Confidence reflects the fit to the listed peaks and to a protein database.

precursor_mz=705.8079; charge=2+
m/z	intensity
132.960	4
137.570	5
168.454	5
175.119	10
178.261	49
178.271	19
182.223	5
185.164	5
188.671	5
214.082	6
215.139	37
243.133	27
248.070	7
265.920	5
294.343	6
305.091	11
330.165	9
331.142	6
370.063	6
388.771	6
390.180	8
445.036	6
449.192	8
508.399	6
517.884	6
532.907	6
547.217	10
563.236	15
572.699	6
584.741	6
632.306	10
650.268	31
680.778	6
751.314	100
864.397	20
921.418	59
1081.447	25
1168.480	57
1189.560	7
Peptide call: LESC(cam)GITSNNC(cam)R
Estimated confidence: very strong
Other possibilities: none close
Mods: carbamidomethylation on C4 and carbamidomethylation on C11
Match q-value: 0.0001
Neutral mass: 1409.601 Da
Order not shown by the fragments: L1-E2, N10-C11
Matched peaks: {"175.119": "y1", "215.139": "a2", "243.133": "b2", "248.070": "internal SC(cam)", "305.091": "internal SC(cam)G", "330.165": "b3", "331.142": "internal C(cam)GI", "449.192": "y3", "547.217": "b5", "563.236": "y4", "584.741": "y10^2", "650.268": "y5", "751.314": "y6", "864.397": "y7", "921.418": "y8", "1081.447": "y9", "1168.480": "y10"}

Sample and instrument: Recorded for this sample: organism: Papio (baboon). Proteolysis: trypsin. Peptides were fragmented with HCD and the spectra were recorded on Orbitrap Fusion Lumos.